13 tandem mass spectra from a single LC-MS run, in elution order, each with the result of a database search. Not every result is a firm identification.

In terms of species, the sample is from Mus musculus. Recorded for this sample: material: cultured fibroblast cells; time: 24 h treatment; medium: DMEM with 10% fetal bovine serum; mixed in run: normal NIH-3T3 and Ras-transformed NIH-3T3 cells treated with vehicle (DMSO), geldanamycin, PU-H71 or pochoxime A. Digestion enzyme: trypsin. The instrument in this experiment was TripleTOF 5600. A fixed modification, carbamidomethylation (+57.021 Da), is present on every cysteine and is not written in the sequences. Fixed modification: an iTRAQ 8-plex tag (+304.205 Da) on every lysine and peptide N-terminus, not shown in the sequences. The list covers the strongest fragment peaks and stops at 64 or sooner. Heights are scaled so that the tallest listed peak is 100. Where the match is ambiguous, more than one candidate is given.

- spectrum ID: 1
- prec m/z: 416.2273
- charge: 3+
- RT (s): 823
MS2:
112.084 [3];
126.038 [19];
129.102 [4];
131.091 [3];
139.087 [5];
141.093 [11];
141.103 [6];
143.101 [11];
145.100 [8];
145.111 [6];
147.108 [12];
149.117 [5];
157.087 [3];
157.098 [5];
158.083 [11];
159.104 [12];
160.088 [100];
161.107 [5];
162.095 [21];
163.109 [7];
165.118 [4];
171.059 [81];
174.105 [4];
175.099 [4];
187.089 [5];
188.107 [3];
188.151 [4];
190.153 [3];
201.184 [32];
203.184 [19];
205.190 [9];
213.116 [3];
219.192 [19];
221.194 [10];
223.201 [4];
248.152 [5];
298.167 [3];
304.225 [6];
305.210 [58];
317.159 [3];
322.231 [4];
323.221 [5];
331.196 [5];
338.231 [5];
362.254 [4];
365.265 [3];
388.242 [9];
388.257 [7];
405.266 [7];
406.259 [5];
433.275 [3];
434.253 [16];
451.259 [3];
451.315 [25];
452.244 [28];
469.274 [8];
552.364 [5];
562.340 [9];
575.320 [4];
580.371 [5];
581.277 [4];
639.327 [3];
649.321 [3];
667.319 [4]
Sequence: no reliable match

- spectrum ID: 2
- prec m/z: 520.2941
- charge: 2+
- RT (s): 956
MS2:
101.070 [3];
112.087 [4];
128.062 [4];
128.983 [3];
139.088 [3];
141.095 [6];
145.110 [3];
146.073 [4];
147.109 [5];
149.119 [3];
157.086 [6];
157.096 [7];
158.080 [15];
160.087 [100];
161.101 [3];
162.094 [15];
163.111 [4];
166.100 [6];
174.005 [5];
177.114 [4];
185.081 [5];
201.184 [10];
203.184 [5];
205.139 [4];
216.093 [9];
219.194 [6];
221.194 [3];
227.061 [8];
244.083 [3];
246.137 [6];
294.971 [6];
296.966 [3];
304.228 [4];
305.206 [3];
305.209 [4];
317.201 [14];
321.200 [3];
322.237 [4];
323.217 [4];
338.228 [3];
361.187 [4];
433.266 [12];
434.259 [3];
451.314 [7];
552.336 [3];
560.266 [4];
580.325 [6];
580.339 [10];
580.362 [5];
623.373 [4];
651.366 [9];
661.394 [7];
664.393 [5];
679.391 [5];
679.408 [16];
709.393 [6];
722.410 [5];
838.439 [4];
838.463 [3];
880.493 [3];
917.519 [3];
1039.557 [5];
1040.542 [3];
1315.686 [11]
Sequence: unassigned

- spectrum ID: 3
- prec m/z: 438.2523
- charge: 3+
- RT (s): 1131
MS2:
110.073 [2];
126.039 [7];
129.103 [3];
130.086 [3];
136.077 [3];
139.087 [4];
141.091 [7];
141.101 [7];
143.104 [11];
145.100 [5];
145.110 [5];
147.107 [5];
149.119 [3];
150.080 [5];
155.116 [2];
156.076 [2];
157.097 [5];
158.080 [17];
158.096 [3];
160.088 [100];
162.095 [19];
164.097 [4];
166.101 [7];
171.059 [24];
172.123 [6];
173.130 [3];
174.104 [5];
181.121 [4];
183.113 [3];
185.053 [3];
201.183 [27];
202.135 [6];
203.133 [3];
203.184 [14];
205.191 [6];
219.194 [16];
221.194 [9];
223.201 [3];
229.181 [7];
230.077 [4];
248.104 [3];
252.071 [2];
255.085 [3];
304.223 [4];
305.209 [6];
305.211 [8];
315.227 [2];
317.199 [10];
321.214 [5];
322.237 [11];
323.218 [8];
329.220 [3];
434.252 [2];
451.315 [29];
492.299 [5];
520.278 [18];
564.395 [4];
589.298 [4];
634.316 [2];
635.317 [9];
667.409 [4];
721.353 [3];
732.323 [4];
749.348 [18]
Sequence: not identified

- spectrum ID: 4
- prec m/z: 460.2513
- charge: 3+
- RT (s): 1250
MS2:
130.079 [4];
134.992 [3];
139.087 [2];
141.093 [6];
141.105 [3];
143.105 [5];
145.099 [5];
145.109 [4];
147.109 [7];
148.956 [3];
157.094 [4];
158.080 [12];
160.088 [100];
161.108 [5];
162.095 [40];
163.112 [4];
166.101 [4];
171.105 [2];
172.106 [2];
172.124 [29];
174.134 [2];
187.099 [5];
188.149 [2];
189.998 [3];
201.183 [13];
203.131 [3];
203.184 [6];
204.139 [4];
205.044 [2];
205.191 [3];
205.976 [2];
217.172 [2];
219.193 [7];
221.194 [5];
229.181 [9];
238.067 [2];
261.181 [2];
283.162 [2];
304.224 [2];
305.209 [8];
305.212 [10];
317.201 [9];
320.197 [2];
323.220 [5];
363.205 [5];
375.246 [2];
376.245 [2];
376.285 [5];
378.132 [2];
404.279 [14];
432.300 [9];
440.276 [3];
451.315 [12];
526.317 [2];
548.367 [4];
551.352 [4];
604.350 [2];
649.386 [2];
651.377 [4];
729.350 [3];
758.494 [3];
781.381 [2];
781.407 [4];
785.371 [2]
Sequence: not identified

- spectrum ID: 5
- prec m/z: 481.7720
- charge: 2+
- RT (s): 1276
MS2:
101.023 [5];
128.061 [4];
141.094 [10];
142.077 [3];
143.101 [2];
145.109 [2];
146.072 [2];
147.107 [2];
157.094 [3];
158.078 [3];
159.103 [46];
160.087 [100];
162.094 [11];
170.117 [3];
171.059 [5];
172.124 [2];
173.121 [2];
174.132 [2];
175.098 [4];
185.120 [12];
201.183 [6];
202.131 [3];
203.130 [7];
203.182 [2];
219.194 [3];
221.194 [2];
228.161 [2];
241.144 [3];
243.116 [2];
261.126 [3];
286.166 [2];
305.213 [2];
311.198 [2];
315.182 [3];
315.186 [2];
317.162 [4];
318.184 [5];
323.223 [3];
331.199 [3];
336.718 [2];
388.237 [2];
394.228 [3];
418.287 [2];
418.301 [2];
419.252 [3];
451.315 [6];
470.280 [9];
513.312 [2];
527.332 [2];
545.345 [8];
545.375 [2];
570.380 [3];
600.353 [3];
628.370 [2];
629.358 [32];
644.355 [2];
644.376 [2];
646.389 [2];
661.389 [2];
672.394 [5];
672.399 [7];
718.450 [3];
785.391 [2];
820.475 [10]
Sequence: unassigned

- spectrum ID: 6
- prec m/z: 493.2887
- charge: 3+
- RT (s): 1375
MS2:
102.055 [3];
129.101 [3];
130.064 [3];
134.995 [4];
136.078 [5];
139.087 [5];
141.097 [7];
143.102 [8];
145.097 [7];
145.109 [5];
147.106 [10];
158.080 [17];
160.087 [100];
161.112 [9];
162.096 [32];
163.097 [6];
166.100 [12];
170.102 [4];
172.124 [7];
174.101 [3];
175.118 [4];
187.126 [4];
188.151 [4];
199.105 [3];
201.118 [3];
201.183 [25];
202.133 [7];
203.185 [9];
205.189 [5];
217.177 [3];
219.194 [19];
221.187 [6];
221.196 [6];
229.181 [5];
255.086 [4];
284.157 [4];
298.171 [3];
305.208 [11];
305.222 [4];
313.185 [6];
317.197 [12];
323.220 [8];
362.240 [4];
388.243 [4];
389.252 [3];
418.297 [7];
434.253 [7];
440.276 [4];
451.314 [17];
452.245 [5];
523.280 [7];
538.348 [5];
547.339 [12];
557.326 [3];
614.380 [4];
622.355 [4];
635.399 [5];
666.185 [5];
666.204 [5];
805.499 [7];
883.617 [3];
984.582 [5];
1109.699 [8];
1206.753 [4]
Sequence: LEYVMSK
Chance of being right: 0.40
Competing matches: M[Oxidation]AVIEYK - 0.15
More than one peptide fits the precursor and some of the fragments.
Labelled peaks (best match): 451.314 [y1]; 538.348 [y2]; 418.297 [b1]; 547.339 [b2]; 102.055 [imm. E]; 136.078 [imm. Y]

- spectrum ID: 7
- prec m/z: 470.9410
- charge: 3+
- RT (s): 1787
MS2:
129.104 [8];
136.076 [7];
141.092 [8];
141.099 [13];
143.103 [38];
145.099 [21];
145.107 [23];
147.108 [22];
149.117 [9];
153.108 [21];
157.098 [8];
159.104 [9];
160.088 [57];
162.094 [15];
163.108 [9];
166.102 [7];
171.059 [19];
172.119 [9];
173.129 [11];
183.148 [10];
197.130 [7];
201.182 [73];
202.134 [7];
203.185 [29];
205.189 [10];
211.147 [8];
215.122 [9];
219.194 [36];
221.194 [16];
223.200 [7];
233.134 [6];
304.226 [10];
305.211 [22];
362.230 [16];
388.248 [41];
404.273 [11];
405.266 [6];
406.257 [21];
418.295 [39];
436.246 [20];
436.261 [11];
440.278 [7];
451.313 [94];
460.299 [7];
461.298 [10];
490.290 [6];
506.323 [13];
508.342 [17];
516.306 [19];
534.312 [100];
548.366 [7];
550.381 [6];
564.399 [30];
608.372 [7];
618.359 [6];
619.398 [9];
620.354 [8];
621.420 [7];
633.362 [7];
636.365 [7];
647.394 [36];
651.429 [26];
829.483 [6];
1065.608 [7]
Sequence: no peptide assigned

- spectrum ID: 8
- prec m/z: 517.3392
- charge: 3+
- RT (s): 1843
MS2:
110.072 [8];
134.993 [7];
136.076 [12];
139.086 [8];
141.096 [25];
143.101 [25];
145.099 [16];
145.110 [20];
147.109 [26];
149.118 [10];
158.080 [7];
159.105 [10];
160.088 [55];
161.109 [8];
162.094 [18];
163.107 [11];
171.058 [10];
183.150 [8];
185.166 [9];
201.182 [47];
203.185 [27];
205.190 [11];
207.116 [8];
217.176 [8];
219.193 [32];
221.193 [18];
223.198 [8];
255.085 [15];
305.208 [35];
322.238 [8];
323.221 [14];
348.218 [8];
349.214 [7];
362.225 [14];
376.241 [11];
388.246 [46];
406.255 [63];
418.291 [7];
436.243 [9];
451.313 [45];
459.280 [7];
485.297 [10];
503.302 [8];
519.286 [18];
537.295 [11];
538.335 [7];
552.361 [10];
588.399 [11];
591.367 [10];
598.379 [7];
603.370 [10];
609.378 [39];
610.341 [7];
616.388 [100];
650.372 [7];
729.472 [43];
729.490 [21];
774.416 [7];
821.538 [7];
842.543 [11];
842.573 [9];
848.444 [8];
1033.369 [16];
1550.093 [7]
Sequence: none found

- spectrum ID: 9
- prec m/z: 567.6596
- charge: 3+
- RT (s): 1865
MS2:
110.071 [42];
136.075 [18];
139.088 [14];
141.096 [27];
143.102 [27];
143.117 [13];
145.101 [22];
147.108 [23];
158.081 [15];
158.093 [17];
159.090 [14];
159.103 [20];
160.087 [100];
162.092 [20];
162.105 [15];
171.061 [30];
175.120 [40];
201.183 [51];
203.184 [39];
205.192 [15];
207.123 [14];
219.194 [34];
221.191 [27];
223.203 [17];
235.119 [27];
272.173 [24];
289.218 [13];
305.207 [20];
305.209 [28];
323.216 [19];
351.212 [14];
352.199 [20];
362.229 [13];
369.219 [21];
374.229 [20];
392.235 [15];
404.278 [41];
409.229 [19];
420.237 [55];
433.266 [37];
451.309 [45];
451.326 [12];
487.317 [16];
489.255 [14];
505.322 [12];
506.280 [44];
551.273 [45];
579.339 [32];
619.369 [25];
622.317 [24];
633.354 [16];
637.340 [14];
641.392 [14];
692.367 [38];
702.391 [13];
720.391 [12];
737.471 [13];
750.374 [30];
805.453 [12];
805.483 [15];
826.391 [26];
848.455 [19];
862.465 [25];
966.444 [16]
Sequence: unassigned

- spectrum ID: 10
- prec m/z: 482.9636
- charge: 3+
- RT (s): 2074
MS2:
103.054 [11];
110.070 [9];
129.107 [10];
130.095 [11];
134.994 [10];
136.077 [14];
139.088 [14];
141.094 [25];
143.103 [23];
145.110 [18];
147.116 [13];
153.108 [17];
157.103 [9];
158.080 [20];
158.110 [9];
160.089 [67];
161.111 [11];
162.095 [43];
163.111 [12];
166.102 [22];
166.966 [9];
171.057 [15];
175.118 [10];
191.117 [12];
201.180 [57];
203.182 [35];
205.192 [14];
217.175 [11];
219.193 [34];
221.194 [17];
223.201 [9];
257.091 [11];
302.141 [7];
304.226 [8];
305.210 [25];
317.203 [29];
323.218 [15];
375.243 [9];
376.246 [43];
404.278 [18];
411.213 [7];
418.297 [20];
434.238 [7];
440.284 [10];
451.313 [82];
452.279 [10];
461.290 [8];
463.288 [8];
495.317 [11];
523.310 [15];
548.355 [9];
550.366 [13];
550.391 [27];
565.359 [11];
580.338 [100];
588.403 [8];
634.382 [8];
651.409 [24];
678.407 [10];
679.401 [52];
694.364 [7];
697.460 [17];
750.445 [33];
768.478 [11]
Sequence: AFGVAFVK
Chance of being right: 0.95
Elemental formula: C56[13C]14H111N15[15N]2O15
Labelled peaks: 451.313 [y1]; 550.391 [y2]; 697.460 [y3]; 768.478 [y4]; 376.246 [b1]; 523.310 [b2]; 580.338 [b3]; 679.401 [b4]; 750.445 [b5]; 495.317 [a2]; 651.409 [a4]; 305.210 [tag ion]

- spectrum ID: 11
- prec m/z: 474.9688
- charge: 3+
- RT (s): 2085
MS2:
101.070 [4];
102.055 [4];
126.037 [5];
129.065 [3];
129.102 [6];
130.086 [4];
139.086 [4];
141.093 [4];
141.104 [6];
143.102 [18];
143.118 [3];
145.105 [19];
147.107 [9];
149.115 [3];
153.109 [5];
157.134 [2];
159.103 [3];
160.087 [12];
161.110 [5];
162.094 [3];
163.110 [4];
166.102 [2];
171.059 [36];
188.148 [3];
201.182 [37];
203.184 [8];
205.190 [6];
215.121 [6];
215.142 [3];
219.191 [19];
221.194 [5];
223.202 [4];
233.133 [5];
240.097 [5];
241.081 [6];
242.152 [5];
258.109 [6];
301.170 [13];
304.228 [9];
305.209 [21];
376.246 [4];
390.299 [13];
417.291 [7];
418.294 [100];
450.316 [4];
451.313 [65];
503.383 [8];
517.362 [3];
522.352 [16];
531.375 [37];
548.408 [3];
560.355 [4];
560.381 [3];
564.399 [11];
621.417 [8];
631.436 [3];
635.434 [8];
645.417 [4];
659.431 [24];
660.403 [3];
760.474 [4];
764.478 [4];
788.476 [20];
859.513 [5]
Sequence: LLQEALK
Chance of being right: 0.85
Elemental formula: C51[13C]14H115N15[15N]2O17
Labelled peaks: 451.313 [y1]; 564.399 [y2]; 635.434 [y3]; 764.478 [y4]; 418.294 [b1]; 531.375 [b2]; 659.431 [b3]; 788.476 [b4]; 859.513 [b5]; 390.299 [a1]; 503.383 [a2]; 631.436 [a3]; 101.070 [imm. Q]; 102.055 [imm. E]; 305.209 [tag ion]

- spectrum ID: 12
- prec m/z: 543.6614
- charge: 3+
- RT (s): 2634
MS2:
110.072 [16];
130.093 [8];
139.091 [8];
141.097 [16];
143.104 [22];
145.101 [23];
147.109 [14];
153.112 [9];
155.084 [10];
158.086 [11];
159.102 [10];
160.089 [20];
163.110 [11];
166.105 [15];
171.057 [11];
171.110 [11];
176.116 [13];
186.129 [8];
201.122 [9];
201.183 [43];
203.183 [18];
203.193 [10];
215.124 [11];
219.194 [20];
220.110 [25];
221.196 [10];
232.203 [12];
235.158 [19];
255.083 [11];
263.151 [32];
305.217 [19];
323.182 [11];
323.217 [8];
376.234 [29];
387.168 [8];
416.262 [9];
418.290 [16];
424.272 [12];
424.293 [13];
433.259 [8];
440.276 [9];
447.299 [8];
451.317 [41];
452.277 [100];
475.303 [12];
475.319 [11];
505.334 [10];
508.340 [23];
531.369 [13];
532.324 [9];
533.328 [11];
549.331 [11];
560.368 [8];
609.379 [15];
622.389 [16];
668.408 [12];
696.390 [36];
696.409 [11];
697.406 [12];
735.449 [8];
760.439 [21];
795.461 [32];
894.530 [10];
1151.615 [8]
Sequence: NDIILFTGK
Chance of being right: 0.50
Labelled peaks: 451.317 [y1]; 508.340 [y2]; 609.379 [y3]; 760.439 [b4]

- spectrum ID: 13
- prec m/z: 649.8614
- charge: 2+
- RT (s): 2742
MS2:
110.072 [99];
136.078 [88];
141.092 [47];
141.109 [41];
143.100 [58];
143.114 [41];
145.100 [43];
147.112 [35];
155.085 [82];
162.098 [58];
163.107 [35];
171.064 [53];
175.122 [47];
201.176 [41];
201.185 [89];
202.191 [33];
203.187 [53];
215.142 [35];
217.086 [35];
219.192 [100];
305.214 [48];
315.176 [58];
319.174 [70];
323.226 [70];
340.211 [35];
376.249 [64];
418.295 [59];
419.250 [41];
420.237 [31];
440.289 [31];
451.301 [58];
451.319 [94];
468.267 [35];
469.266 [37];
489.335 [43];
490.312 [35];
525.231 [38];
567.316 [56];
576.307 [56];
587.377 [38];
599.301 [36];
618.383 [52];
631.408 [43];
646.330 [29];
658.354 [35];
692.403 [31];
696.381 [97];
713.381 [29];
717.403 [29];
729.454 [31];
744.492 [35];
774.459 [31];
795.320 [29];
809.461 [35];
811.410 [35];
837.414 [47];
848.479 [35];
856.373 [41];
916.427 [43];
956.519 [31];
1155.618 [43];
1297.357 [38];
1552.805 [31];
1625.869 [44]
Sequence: unassigned